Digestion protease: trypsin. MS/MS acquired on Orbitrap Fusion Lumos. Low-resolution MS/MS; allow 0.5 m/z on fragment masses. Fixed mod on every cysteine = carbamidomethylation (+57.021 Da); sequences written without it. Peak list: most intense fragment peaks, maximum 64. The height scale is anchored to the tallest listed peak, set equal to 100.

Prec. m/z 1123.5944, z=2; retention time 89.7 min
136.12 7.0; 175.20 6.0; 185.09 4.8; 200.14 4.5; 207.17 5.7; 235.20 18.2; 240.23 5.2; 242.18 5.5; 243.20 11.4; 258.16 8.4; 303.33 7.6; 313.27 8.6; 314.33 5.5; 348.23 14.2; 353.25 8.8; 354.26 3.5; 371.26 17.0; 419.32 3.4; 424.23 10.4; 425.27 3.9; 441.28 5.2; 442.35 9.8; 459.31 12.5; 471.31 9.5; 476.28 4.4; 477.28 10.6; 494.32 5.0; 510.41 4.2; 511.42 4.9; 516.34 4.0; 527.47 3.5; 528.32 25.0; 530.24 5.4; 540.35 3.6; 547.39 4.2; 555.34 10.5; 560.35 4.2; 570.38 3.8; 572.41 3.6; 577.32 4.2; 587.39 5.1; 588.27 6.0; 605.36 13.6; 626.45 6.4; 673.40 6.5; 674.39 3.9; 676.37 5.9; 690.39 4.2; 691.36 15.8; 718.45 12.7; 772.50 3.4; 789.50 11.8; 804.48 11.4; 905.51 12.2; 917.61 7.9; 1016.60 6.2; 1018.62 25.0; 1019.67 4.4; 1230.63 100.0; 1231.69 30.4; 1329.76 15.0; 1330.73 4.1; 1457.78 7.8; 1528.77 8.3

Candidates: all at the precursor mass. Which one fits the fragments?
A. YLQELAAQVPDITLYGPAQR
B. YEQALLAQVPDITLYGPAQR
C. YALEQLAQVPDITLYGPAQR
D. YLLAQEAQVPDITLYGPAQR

C (YALEQLAQVPDITLYGPAQR).

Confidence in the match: 99%
Ions assigned: 175.20 [y1]; 207.17 [a2]; 235.20 [b2]; 303.33 [y2]; 348.23 [b3]; 459.31 [b4-18]; 471.31 [y4]; 477.28 [b4]; 510.41 [y5-18]; 511.42 [y5-17]; 528.32 [y5]; 577.32 [a5]; 587.39 [b5-18]; 588.27 [b5-17]; 605.36 [b5]; 673.40 [y6-18]; 690.39 [a6]; 691.36 [y6]; 718.45 [b6]; 772.50 [b7-17]; 789.50 [b7]; 804.48 [y7]; 905.51 [y8]; 917.61 [b8]; 1016.60 [b9]; 1018.62 [y9]; 1019.67 [y9 isotope]; 1230.63 [y11]; 1231.69 [y11 isotope]; 1329.76 [y12]; 1330.73 [y12 isotope]; 1457.78 [y13]; 1528.77 [y14]